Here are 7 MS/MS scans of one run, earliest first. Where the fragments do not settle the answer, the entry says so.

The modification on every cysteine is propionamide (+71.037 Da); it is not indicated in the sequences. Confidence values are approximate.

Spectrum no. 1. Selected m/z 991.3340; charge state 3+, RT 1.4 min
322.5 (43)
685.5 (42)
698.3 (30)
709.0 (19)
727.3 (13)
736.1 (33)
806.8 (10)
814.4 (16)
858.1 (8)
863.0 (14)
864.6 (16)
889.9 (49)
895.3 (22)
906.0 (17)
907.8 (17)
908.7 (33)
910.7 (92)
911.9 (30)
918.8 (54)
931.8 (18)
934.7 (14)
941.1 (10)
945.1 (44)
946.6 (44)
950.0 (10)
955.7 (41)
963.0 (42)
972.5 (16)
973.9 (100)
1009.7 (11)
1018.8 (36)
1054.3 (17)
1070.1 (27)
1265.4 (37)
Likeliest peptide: no peptide assigned

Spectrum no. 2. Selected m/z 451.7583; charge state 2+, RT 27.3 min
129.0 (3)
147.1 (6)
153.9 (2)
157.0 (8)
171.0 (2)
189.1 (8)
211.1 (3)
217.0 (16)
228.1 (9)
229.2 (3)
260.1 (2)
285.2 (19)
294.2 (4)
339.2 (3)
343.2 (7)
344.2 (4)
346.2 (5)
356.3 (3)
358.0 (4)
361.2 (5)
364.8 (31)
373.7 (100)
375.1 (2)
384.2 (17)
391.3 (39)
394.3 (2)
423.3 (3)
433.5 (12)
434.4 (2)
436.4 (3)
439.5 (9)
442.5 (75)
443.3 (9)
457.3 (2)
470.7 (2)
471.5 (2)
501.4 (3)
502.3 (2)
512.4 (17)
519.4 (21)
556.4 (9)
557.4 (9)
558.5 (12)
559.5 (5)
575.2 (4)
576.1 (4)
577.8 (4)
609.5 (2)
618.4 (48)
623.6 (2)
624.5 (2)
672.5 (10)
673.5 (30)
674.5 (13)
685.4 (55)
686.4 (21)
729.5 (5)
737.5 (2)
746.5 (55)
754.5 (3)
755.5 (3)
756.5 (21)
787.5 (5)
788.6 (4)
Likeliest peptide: GVQVQPFK (probable)
Ion assignments: y1 at 147.1; b2 at 157.0; b3 at 285.2; y2 at 294.2; a4 at 356.3; y6++ at 373.7; b4 at 384.2; y3 at 391.3; y7++ at 423.3; precursor-H2O++ at 442.5; y4-H2O at 501.4; b5 at 512.4; y4 at 519.4; b6 at 609.5; y5 at 618.4; y6-NH3 at 729.5; y6 at 746.5; b7 at 756.5

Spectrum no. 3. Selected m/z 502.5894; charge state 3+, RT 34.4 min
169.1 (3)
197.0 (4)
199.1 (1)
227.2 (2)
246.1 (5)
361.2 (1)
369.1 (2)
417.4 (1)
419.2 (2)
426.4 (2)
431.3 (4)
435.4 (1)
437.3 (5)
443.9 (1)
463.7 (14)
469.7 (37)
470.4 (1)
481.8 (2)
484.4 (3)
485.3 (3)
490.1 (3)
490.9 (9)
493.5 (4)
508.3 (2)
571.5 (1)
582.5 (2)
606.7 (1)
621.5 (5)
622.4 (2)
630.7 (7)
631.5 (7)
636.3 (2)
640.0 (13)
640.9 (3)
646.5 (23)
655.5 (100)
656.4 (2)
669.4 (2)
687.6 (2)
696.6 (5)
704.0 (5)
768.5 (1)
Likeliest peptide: VPPAYAHTPYFSR (probable)
Ion assignments: a2 at 169.1; b2 at 197.0; y12-H2O+++ at 463.7; y12+++ at 469.7; y11-H2O++ at 646.5; y11++ at 655.5; y5 at 669.4; y12++ at 704.0

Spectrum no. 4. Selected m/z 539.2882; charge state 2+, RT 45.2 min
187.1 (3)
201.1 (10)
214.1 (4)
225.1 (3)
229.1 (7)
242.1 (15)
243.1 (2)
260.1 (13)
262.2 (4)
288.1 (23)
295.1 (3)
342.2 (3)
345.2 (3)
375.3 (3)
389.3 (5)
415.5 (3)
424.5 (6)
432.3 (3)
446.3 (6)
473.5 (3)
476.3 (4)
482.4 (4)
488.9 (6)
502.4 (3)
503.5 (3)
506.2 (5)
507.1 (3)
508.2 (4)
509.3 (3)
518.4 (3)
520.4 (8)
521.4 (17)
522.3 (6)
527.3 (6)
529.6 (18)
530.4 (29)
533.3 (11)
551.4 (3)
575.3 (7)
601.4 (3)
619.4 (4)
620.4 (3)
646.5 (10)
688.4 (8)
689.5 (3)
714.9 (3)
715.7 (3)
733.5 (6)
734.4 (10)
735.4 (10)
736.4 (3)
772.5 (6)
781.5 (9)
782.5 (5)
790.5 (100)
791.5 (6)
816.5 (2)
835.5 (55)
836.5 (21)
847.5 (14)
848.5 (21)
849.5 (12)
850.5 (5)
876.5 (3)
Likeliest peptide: TWGSLSALSR (confident)
Ion assignments: a2 at 260.1; y2 at 262.2; b2 at 288.1; b3 at 345.2; y3 at 375.3; b4 at 432.3; y4 at 446.3; b5-H2O at 527.3; precursor-H2O++ at 530.4; y5 at 533.3; y6 at 646.5; y7 at 733.5; y8-H2O at 772.5; y8 at 790.5; y8 M+1 at 791.5; b8 at 816.5

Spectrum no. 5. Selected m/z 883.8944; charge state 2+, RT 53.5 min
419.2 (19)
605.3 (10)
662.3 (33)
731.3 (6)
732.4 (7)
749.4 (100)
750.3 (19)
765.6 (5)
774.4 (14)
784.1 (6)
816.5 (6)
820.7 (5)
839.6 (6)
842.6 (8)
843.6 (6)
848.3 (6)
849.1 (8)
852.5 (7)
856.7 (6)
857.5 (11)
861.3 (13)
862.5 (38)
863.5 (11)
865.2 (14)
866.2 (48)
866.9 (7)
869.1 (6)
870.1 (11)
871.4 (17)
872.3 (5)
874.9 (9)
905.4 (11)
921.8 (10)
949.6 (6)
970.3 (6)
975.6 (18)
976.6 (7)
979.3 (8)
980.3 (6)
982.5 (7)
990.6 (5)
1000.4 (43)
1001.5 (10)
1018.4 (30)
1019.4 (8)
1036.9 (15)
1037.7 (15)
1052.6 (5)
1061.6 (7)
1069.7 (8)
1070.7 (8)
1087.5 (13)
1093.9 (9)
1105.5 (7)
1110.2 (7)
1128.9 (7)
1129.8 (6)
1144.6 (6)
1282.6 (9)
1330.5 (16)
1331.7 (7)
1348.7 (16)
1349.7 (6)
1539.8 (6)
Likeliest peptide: not identified

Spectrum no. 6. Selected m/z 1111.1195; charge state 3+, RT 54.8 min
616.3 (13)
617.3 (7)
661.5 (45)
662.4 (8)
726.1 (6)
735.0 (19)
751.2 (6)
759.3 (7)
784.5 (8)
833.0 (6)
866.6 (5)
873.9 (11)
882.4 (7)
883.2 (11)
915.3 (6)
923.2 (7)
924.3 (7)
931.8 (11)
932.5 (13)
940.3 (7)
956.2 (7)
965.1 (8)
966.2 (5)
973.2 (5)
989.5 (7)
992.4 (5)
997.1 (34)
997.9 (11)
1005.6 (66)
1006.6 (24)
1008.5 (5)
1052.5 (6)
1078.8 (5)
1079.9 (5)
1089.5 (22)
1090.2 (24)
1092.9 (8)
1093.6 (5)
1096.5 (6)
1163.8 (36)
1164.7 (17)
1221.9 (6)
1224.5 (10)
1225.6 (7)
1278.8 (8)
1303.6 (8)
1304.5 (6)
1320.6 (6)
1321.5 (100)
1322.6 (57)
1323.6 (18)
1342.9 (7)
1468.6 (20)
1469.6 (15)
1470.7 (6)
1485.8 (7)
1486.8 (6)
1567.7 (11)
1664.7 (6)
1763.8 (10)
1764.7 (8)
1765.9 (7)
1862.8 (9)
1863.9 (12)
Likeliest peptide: unassigned

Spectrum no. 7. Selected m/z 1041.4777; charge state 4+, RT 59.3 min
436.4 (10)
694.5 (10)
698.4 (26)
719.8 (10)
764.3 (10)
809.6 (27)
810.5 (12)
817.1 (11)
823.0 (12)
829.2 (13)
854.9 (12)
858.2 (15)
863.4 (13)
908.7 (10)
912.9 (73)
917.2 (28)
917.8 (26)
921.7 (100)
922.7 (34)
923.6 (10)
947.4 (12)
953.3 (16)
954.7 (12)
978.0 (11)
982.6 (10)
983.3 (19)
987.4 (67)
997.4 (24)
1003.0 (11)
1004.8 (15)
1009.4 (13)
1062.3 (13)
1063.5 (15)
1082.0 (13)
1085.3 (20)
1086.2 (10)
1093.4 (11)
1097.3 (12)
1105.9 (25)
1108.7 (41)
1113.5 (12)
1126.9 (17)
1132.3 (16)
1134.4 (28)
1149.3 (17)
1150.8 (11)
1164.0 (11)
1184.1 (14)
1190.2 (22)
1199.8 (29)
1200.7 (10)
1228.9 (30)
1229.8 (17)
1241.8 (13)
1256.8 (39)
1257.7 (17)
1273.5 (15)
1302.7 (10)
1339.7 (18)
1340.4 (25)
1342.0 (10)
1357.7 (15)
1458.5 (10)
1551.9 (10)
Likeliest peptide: no reliable match

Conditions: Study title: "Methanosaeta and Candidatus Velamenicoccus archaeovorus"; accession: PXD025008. Experimental condition: run type: fraction series; organism: Methanosaeta and Candidatus Velamenicoccus archaeovorus (enrichment culture); material: cells; medium: methanogenic medium with limonene as carbon source; extract: 10 000 S pellet (10kS cells); fraction: gel slice 02. Enzyme used for proteolysis: trypsin. The peptide ions were fragmented by CID; the mass spectrometer was LTQ Orbitrap Velos. The fragment scans are low resolution (about ±0.5 m/z).